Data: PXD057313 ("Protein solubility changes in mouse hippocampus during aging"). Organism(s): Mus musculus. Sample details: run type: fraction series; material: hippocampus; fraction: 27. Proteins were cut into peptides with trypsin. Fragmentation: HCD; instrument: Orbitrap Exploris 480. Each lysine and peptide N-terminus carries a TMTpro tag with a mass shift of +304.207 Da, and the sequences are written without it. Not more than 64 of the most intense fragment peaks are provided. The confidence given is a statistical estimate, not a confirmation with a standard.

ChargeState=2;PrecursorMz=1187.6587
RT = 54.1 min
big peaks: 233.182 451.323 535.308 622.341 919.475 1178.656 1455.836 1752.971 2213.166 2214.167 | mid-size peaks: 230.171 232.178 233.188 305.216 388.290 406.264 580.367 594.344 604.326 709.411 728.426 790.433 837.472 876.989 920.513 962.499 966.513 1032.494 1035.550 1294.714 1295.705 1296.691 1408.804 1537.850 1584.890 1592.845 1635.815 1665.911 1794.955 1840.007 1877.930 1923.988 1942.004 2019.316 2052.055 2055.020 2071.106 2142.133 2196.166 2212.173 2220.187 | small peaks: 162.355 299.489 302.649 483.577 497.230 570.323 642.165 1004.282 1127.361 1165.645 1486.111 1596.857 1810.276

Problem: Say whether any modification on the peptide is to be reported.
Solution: No, there is none to report.

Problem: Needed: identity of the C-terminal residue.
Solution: Lysine [K].

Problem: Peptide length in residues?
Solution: Number of residues: 13.

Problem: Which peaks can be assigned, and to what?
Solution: 305.216: tag ion; 406.264: b1; 451.323: y1; 535.308: b2; 580.367: y2; 594.344: a3; 604.326: b3-H2O; 622.341: b3; 709.411: y3; 728.426: y7++; 790.433: b5; 837.472: y4; 876.989: y10++; 919.475: b6; 920.513: y11++; 962.499: b12++; 966.513: y5; 1178.656: parent-H2O++; 1408.804: b8; 1455.836: y7; 1537.850: b9; 1584.890: y8; 1665.911: b10; 1752.971: y10; 1794.955: b11; 1840.007: y11; 1923.988: b12

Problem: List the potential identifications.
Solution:
#1 TESPAEGKEQEEK (prob. 99%)

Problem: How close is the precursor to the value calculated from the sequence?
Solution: The calculated value is m/z 1187.6495, and the resulting error is +7.7 ppm.